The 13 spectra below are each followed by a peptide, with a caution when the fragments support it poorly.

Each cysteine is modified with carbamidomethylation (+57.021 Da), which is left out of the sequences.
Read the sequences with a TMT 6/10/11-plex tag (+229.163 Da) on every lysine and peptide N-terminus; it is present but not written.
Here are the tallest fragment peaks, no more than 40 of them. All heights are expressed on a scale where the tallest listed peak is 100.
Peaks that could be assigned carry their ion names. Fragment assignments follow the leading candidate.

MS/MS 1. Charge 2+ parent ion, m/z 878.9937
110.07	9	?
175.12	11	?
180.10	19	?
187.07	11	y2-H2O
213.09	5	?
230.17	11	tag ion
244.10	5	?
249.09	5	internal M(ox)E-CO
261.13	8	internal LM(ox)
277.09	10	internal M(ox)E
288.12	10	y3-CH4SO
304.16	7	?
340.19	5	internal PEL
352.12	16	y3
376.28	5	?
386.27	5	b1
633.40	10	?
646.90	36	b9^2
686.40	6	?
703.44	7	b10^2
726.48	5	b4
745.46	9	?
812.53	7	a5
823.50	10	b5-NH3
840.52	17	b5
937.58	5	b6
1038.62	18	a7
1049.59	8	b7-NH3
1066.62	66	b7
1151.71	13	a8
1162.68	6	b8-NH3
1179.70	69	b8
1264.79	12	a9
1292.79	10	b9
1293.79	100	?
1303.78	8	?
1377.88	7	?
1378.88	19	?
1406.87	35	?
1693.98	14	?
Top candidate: RLLNNPELLLM(ox)EG
Estimated confidence: 99%

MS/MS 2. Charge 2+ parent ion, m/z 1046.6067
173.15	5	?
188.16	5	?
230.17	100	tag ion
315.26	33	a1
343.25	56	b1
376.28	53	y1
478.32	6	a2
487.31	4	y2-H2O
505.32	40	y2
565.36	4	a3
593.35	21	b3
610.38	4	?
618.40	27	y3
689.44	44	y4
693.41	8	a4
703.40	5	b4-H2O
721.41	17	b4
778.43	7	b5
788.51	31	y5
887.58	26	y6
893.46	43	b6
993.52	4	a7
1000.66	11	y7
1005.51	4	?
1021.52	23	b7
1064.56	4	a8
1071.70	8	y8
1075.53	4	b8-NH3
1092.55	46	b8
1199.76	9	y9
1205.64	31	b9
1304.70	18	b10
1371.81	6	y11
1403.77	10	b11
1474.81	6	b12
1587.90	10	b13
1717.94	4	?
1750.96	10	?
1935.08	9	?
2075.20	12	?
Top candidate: IYSQGDQAIVVAIEK
Estimated confidence: 99%

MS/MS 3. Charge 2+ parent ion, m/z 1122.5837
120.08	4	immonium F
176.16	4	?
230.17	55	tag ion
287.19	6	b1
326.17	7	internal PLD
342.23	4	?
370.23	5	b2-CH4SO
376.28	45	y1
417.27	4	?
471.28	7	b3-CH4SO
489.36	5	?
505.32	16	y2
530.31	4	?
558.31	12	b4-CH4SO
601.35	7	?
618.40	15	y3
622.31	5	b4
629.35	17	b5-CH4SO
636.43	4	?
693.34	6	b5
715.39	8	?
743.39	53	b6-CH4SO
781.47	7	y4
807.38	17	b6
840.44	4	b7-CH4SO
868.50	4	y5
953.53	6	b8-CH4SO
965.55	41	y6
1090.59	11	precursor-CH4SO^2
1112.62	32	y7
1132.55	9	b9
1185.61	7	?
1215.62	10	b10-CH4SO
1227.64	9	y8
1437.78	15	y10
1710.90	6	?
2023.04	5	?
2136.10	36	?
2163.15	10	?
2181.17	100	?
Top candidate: GM(ox)TSANPLDFPSYLEK
Estimated confidence: 50%
Lower-ranked matches: GM(ox)TSANPLDFPSYIEK, 50%
I/L variants: identical fragment masses.

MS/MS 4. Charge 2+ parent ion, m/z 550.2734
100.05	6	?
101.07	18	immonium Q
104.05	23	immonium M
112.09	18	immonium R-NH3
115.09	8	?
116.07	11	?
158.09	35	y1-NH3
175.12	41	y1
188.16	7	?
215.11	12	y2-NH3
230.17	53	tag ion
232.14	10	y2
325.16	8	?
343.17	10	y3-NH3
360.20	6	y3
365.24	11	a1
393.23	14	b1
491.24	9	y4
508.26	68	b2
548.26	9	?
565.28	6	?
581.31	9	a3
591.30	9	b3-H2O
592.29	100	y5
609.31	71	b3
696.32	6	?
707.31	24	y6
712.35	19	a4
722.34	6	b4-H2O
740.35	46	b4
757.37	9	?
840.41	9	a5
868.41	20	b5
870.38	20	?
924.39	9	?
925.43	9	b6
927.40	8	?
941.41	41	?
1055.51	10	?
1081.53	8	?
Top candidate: YDTMQGR
Estimated confidence: 99%

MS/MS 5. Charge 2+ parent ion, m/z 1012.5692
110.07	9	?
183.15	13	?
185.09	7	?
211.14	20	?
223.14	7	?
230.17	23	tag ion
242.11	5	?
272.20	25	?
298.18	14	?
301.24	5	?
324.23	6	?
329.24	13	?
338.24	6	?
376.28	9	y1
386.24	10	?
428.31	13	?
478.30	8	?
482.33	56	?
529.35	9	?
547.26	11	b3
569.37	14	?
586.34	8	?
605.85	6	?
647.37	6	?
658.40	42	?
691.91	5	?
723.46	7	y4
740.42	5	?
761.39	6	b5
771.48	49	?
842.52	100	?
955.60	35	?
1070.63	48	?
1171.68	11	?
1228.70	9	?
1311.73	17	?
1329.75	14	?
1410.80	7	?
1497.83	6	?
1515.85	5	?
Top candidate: DSDLTINEAISFIK
Estimated confidence: 90%

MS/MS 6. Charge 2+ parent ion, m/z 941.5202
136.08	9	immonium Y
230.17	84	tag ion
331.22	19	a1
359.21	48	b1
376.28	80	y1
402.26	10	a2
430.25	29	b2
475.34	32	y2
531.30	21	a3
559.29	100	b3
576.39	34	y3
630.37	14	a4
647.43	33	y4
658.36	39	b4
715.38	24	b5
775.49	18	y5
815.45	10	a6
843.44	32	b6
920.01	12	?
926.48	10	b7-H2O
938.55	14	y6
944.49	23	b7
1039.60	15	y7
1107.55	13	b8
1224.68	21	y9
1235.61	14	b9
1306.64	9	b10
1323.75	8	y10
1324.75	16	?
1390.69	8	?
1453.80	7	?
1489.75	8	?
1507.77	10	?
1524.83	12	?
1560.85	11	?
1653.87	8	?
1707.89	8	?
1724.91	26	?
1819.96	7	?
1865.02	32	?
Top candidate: EAEVGQTYQATVK
Estimated confidence: 99%

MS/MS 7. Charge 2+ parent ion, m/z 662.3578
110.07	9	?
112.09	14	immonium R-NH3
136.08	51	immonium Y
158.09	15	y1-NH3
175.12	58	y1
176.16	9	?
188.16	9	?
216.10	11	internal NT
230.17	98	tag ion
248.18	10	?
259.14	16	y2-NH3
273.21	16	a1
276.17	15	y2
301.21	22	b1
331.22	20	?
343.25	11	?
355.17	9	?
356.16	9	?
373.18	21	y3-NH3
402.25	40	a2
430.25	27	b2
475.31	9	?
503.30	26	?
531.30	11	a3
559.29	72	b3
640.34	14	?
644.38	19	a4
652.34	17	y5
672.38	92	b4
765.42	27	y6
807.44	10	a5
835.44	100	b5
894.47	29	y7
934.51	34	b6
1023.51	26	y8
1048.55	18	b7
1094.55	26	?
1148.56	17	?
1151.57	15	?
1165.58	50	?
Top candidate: AEEIYVNTR
Estimated confidence: 99%

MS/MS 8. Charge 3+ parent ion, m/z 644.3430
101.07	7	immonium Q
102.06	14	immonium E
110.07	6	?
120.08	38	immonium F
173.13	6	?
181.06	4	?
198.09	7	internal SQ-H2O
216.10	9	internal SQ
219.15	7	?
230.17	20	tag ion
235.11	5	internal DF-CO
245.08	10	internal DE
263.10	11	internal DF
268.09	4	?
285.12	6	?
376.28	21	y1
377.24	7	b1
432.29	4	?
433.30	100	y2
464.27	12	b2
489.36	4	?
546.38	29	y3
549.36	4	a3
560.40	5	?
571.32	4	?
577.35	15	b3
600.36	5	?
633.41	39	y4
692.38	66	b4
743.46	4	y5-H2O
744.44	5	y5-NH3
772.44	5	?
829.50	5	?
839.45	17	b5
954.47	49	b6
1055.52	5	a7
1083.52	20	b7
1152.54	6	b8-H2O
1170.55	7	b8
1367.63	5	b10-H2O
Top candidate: FSIDFDESQSIGK
Estimated confidence: 99%

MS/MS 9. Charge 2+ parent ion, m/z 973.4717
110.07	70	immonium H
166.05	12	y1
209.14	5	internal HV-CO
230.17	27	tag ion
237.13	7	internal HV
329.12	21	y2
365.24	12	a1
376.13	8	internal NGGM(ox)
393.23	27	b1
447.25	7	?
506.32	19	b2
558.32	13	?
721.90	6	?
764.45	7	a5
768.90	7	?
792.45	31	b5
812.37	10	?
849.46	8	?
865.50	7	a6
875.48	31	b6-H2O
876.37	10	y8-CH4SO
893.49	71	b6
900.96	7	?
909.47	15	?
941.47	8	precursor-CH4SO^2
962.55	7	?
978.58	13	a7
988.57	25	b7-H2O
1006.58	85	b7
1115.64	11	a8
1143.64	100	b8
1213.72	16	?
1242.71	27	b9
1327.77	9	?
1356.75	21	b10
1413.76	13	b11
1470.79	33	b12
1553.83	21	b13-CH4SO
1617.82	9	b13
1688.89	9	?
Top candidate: YITGQTIHVNGGM(ox)YM(ox)
Estimated confidence: 99%

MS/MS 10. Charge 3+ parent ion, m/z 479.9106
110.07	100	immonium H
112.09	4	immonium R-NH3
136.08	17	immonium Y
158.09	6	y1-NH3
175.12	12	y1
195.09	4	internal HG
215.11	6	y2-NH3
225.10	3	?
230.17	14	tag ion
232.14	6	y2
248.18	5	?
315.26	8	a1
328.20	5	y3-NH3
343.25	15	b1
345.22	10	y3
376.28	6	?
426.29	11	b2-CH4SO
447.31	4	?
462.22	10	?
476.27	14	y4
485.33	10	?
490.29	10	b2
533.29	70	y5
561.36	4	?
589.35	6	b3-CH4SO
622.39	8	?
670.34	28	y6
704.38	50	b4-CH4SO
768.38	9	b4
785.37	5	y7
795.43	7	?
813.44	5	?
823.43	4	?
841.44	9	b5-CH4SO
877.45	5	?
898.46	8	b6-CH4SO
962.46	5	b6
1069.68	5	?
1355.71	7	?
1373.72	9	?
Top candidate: LM(ox)YDHGMIGR
Estimated confidence: 99%

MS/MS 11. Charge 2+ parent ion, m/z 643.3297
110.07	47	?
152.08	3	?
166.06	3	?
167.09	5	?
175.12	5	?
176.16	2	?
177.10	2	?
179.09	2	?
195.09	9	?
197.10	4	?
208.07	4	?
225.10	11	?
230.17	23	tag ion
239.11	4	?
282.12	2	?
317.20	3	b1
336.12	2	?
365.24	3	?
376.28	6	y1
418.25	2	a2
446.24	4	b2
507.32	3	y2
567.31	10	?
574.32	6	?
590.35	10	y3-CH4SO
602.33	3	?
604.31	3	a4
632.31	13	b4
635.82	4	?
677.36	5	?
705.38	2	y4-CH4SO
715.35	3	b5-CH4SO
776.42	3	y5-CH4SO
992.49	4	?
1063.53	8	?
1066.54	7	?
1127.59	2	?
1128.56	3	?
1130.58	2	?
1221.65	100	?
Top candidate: SEADM(ox)MK
Estimated confidence: 90%

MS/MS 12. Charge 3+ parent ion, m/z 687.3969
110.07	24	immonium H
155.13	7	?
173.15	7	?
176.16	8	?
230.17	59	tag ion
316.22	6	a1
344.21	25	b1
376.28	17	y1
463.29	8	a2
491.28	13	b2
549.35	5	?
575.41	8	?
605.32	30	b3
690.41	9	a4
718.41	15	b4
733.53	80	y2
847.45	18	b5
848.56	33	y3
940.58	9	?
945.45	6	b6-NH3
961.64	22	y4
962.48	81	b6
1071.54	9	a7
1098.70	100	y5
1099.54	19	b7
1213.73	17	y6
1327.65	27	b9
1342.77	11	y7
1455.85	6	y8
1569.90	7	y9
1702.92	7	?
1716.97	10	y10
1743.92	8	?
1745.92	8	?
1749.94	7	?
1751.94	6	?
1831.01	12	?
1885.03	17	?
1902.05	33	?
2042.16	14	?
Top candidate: NFNIEDHIDKK
Estimated confidence: 99%

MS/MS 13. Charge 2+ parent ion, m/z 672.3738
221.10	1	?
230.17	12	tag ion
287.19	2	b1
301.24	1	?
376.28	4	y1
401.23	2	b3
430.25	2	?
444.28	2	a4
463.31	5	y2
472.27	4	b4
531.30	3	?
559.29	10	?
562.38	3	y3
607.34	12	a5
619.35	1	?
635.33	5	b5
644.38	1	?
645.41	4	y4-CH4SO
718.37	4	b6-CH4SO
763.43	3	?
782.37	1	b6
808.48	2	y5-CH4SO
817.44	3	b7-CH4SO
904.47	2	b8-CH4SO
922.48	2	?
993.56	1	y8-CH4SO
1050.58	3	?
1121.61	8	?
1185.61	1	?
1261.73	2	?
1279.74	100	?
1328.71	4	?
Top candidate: GGGAYM(ox)VSK
Estimated confidence: 90%

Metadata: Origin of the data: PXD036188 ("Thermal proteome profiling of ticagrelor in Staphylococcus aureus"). Sample species: Staphylococcus aureus. Cells or lysate treated with ticagrelor doses, heated across a temperature range; soluble protein collected, processed by modified SP3, trypsin-digested, TMT-labelled, analysed by shotgun LC-MS/MS on a Q Exactive Orbitrap. Proteins were digested with trypsin. Spectra were acquired on Q Exactive.